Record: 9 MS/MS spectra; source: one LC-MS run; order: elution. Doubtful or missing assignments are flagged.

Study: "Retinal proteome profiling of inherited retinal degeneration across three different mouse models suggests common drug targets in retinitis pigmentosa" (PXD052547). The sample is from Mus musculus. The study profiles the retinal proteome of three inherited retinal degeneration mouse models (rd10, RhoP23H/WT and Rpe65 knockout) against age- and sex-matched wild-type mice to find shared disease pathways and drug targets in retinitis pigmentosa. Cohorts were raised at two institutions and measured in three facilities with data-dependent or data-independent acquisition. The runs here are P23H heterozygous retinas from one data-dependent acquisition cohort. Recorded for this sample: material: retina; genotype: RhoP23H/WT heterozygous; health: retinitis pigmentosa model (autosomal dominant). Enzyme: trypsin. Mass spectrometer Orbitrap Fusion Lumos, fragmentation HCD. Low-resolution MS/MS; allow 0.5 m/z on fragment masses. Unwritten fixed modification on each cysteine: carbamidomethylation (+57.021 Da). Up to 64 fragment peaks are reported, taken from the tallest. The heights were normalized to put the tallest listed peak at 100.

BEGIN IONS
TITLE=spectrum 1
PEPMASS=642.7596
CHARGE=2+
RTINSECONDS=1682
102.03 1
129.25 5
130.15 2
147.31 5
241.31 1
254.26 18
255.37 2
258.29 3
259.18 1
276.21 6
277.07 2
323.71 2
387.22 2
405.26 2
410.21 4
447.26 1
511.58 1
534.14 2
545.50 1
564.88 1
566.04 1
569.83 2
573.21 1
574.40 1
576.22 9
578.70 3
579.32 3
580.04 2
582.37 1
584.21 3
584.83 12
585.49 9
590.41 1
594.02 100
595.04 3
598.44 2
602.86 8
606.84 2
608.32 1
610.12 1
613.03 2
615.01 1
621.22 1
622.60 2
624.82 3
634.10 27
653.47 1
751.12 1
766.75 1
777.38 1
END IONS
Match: unassigned
Measured neutral mass: 1283.505 Da

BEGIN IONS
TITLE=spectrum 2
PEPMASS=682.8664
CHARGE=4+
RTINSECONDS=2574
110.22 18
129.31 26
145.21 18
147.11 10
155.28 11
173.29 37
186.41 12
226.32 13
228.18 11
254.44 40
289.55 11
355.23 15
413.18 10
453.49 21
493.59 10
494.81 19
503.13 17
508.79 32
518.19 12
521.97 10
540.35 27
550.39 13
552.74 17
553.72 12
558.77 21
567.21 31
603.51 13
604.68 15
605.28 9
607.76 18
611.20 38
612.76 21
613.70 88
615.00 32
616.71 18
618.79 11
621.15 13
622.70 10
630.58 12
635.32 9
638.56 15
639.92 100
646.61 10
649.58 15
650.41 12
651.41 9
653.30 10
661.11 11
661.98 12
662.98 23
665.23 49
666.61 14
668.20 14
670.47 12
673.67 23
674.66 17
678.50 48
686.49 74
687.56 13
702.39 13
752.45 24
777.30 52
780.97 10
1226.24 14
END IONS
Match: ATVQGAQHVFQHVVPQEGKPVTNQK isolated at M+1 [likely]
Measured neutral mass: 2727.436 Da (M+1 peak)
Peak labels:
* 110.22 = imm H
* 145.21 = a2
* 147.11 = y1
* 173.29 = b2
* 613.70 = y11++ or b17-H2O+++
* 653.30 = b12++
* 662.98 = y12++
* 678.50 = precursor-H2O++++
* 686.49 = y6
* 687.56 = y6 isotope
* 702.39 = b13++
* 780.97 = y14++

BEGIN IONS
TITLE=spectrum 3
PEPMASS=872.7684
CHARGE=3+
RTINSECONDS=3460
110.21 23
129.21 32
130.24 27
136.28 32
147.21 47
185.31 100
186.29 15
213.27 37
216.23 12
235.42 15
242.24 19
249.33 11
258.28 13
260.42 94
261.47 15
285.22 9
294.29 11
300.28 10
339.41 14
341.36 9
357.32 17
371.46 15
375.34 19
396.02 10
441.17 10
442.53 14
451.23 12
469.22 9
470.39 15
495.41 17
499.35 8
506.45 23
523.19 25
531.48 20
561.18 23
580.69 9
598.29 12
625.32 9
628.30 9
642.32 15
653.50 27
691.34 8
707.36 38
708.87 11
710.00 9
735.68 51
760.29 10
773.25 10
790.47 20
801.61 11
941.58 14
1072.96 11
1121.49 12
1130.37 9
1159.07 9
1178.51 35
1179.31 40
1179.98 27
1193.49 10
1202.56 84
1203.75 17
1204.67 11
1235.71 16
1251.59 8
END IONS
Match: LVSGIQHPGSAGVYETTQ(+0.98)HFMDIK [probable]
Error: +5.5 ppm
Intensity explained: 59%
From protein: Protein ERGIC-53 (Lman1, Q9D0F3)
Measured neutral mass: 2615.283 Da
Peak labels:
* 110.21 = imm H
* 129.21 = y1-H2O
* 136.28 = imm Y
* 147.21 = y1
* 185.31 = a2
* 213.27 = b2
* 242.24 = y2-H2O
* 260.42 = y2
* 300.28 = b3
* 357.32 = b4
* 375.34 = y3
* 396.02 = y6++
* 470.39 = b5
* 506.45 = y4
* 628.30 = y17+++
* 653.50 = y5
* 707.36 = y11++
* 735.68 = b7
* 790.47 = y6
* 941.58 = y17++
* 1159.07 = y21++
* 1179.31 = b22++
* 1202.56 = y22++
* 1235.71 = b23++

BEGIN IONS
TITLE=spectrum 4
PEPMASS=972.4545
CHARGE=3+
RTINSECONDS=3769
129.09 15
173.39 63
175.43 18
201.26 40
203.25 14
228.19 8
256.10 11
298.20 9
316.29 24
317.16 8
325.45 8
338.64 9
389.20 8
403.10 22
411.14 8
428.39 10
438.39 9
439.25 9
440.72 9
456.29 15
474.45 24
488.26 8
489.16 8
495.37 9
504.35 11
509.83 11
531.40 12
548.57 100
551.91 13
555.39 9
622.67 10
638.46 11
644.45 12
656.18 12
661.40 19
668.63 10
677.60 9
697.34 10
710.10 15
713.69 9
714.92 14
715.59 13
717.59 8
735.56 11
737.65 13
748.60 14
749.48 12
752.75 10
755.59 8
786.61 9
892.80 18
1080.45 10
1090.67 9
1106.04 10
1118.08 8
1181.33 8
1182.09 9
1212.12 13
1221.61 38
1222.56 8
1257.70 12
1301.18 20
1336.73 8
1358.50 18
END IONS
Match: SLDSAETYSQHAQSLDGTMGSSIPLYR isolated at M+1 [possible]; or SLDSAETYSQ(+0.98)HAQSLDGTMGSSIPLYR [unlikely]; or SLDSAETYSQHAQ(+0.98)SLDGTMGSSIPLYR [unlikely]
From protein: Sorbin and SH3 domain-containing protein 2 (Sorbs2, Q3UTJ2)
Measured neutral mass: 2914.342 Da (M+1 peak)
Peak labels, assuming the first:
* 173.39 = a2
* 175.43 = y1
* 201.26 = b2
* 298.20 = b3-H2O
* 316.29 = b3
* 456.29 = b5-H2O
* 474.45 = b5
* 531.40 = y4-NH3
* 548.57 = y4
* 644.45 = y5-NH3
* 661.40 = y5
* 710.10 = b13++
* 748.60 = y6
* 892.80 = y8
* 1106.04 = y20++

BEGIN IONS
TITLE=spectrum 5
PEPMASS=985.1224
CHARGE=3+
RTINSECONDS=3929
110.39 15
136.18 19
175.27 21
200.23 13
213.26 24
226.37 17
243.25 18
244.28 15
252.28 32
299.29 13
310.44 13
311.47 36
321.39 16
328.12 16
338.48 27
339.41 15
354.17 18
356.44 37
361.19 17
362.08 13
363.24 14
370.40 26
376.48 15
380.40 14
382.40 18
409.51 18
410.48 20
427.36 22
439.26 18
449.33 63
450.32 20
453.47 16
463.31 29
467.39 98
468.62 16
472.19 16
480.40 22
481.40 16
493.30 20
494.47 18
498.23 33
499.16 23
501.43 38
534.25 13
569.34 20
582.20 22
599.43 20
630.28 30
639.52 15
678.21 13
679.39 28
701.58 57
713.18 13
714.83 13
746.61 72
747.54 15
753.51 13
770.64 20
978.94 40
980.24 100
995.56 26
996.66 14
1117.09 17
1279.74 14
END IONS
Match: QAQVATGGGPGAPPGSQ(+0.98)PDYSAAWAEYYR [unlikely]
Measured neutral mass: 2952.345 Da
Peak labels:
* 136.18 = imm Y
* 175.27 = y1
* 200.23 = b2
* 321.39 = y2-NH3
* 328.12 = b3
* 338.48 = y2
* 427.36 = b4
* 498.23 = b5
* 501.43 = y3
* 599.43 = b6
* 630.28 = y4
* 639.52 = b7-NH3
* 701.58 = y5
* 746.61 = y12++
* 753.51 = b9-NH3
* 770.64 = b9
* 980.24 = y17++
* 995.56 = b12
* 996.66 = b12 isotope
* 1279.74 = y10

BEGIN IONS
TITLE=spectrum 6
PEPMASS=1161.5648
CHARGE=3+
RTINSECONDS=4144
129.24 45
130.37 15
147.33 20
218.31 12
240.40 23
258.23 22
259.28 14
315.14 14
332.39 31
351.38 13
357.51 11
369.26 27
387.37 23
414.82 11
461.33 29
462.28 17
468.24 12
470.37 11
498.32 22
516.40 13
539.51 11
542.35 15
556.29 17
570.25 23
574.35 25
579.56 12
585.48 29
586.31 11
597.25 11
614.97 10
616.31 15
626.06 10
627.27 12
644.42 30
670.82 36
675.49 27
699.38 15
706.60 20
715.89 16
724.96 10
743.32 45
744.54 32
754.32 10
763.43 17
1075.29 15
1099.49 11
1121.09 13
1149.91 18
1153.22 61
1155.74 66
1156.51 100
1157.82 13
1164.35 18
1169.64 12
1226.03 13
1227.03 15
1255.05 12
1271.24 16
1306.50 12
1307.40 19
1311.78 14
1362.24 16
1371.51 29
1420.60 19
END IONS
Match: KEEQEVQATLESEEVDLN(+0.98)AGLHGNWTLENAK [likely]; or KEEQEVQATLESEEVDLNAGLHGN(+0.98)WTLENAK [unlikely]; or KEEQEVQATLESEEVDLNAGLHGNWTLENAK isolated at M+1 [unlikely]
Measured neutral mass: 3481.673 Da
Peak labels, assuming the first:
* 129.24 = y1-H2O
* 147.33 = y1
* 218.31 = y2
* 258.23 = b2
* 332.39 = y3
* 369.26 = b3-H2O
* 387.37 = b3
* 461.33 = y4
* 498.32 = b4-NH3
* 574.35 = y5
* 585.48 = y10++ or y16+++
* 627.27 = b5-NH3
* 644.42 = b5
* 670.82 = y12++
* 675.49 = y6
* 743.32 = b6
* 763.43 = y14++
* 1099.49 = y20++
* 1155.74 = precursor-H2O+++
* 1156.51 = b10
* 1157.82 = b21++
* 1164.35 = y21++
* 1169.64 = y10
* 1255.05 = b23++
* 1271.24 = y23++
* 1311.78 = b24++
* 1420.60 = y26++

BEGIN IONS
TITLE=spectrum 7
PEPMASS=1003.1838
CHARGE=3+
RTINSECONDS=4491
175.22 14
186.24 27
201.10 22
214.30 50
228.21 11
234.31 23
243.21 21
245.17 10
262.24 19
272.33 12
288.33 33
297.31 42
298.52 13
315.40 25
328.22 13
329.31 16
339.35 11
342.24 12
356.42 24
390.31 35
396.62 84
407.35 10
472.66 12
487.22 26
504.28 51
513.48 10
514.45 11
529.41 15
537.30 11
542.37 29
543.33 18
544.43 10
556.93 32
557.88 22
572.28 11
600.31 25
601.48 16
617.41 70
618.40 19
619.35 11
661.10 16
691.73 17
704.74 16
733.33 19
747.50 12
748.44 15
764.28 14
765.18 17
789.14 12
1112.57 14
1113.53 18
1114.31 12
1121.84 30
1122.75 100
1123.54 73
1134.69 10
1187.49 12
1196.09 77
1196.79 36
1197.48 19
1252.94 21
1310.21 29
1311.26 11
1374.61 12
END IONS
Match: NFQNIFPPSATLHLSN(+0.98)IPPSVAEEDLR [unlikely]; or NFQNIFPPSATLHLSNIPPSVAEEDLR isolated at M+1 [unlikely]
Measured neutral mass: 3006.530 Da
Peak labels, assuming the first:
* 175.22 = y1
* 234.31 = a2
* 245.17 = b2-NH3
* 262.24 = b2
* 288.33 = y2
* 390.31 = b3
* 487.22 = b4-NH3
* 504.28 = b4
* 556.93 = y10++
* 600.31 = b5-NH3
* 617.41 = b5
* 618.40 = b5 isotope
* 747.50 = b6-NH3
* 764.28 = b6
* 1112.57 = y10
* 1122.75 = y21++
* 1196.09 = y22++
* 1252.94 = y23++

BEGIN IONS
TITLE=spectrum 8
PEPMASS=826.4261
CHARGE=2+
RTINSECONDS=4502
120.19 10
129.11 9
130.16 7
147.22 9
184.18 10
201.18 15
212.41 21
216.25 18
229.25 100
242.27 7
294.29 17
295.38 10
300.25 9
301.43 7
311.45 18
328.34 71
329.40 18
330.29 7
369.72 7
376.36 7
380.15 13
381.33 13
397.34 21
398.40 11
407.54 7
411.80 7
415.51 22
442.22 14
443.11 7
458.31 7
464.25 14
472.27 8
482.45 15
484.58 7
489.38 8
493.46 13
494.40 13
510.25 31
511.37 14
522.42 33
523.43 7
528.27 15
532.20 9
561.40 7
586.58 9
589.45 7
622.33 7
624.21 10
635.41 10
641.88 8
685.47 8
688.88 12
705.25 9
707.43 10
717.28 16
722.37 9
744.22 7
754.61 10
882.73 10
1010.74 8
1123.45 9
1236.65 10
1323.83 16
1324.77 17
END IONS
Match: NNVSLLQSCIDLFK isolated at M+1 [probable]
Intensity explained: 45%
From protein: Sorting nexin-5 (Snx5, Q9D8U8)
Measured neutral mass: 1650.838 Da (M+1 peak)
Peak labels:
* 120.19 = imm F
* 147.22 = y1
* 201.18 = a2
* 229.25 = b2
* 294.29 = y2
* 300.25 = a3
* 328.34 = b3
* 397.34 = b4-H2O
* 407.54 = y3
* 510.25 = b5-H2O
* 522.42 = y4
* 523.43 = y4 isotope
* 528.27 = b5
* 635.41 = y5
* 1010.74 = y8
* 1236.65 = y10
* 1323.83 = y11
* 1324.77 = y11 isotope

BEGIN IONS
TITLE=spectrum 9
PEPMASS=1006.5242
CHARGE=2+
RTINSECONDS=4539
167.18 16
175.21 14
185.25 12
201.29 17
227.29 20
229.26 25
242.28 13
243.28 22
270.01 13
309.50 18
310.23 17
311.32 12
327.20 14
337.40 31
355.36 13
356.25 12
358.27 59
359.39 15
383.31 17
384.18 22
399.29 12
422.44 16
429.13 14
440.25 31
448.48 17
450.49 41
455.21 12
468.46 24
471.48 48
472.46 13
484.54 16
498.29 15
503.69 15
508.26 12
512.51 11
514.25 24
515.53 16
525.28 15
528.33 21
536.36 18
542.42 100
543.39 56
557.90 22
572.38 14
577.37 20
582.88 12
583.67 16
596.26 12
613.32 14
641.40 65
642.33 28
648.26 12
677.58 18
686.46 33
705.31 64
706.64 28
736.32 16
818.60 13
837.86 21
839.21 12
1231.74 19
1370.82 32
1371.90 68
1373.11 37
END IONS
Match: DLELAVPGTYDPN(+0.98)QPIIR [unlikely]; or DLELAVPGTYDPNQ(+0.98)PIIR [unlikely]
Measured neutral mass: 2011.034 Da
Peak labels, assuming the first:
* 175.21 = y1
* 201.29 = a2
* 229.26 = b2
* 358.27 = b3
* 359.39 = b3 isotope
* 383.31 = y3-H2O
* 471.48 = b4
* 472.46 = b4 isotope
* 542.42 = b5
* 641.40 = b6
* 642.33 = b6 isotope
* 686.46 = y12++
* 1371.90 = y12